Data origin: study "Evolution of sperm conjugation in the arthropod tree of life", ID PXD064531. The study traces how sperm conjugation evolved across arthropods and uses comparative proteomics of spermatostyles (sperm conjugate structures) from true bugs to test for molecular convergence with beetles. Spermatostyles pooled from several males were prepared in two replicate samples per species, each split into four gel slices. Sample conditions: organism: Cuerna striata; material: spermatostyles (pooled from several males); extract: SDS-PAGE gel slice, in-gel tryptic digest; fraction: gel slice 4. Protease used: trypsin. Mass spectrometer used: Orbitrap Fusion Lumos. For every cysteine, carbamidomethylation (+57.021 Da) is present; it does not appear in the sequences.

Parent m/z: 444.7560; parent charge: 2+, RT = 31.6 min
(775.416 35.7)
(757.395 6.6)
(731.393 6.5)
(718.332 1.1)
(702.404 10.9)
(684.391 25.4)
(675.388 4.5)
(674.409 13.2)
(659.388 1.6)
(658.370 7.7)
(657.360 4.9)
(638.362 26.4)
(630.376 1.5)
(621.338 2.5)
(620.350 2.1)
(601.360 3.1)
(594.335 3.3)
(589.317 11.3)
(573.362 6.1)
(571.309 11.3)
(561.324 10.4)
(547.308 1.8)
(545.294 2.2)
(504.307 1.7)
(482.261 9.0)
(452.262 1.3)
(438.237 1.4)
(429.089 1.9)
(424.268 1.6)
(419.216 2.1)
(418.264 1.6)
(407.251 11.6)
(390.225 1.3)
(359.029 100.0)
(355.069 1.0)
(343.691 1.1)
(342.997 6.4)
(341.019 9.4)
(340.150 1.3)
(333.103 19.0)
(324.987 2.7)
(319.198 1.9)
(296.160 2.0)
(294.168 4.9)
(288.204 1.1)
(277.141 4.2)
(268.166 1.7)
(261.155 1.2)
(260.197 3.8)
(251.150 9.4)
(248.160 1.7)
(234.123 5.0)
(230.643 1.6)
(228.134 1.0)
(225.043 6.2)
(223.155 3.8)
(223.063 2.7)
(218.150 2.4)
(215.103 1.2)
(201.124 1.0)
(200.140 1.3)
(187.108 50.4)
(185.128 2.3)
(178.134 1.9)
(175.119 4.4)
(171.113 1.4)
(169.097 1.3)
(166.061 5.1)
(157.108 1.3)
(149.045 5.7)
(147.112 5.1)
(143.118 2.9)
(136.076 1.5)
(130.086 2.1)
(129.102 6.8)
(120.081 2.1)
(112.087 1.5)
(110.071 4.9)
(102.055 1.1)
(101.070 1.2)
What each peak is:
110.071 → imm(H)
112.087 → imm(R-17)
169.097 → y2-18
187.108 → y2
223.155 → a2
251.150 → b2
296.160 → internal PPT
390.225 → b3-17
407.251 → b3
452.262 → internal RPPT
482.261 → y5
504.307 → b4
573.362 → a5
601.360 → b5
620.350 → y6-18
621.338 → y6-17
638.362 → y6
674.409 → a6
684.391 → b6-18
702.404 → b6
775.416 → y7
Peptide matches:
- LHRPPTPA, 99%
Mods: none | Share of listed intensity explained: 42% | Bonds covered: 6 of 7 | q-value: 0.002 | Protein match: Uncharacterized protein (g.14412, A0A1B6EI83) | Residues: 89-96 | Precursor neutral mass: 887.497 Da